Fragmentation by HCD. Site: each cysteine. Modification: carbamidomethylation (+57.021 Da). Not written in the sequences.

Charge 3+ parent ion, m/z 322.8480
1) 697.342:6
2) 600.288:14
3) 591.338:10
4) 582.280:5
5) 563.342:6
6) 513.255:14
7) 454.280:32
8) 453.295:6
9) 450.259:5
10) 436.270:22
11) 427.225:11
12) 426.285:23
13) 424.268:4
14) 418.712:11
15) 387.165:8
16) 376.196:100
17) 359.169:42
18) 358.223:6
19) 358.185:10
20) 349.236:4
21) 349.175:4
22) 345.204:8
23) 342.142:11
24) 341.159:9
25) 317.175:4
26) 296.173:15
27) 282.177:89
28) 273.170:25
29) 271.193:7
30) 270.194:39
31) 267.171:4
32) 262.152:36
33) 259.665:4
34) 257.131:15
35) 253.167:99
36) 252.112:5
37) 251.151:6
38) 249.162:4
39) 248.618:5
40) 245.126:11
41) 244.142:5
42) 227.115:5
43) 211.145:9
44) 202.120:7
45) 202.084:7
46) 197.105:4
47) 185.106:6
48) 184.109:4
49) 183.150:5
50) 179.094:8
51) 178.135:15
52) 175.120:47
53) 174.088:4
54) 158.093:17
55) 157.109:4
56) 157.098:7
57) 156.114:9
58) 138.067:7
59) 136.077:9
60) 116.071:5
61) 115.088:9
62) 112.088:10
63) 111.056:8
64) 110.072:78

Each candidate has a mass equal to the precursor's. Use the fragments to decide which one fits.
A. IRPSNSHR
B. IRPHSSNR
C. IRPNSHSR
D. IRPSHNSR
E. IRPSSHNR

Option D. Matched fragment ions of the b and y series: 9 for A, 9 for B, 7 for C, 13 for D and 9 for E.

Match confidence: 0.99
Fragment ions:
| m/z | ion |
|---|---|
| 376.196 | y3 |
| 253.167 | b2-NH3 |
| 110.072 | imm. H |
| 175.120 | y1 |
| 359.169 | y3-NH3 |
| 270.194 | b2 |
| 262.152 | y2 |
| 454.280 | b4 |
| 426.285 | a4 |
| 436.270 | b4-H2O |
| 158.093 | y1-NH3 |
| 257.131 | y4(2+) |
| 296.173 | b5(2+) |
| 513.255 | y4 |
| 600.288 | y5 |
| 418.712 | y7-NH3(2+) |
| 427.225 | y7(2+) |
| 245.126 | y2-NH3 |
| 591.338 | b5 |
| 112.088 | imm. R-NH3 |
| 358.185 | y3-H2O |
| 202.084 | int. NS |
| 563.342 | a5 |
| 697.342 | y6 |
| 582.280 | y5-H2O |
| 244.142 | y2-H2O |
| 248.618 | y4-NH3(2+) |
| 252.112 | int. HN |
| 349.175 | y6(2+) |
| 317.175 | precursor-NH3(3+) |
| 157.109 | y1-H2O |
| 174.088 | int. NS-CO |
| 349.236 | b3-H2O |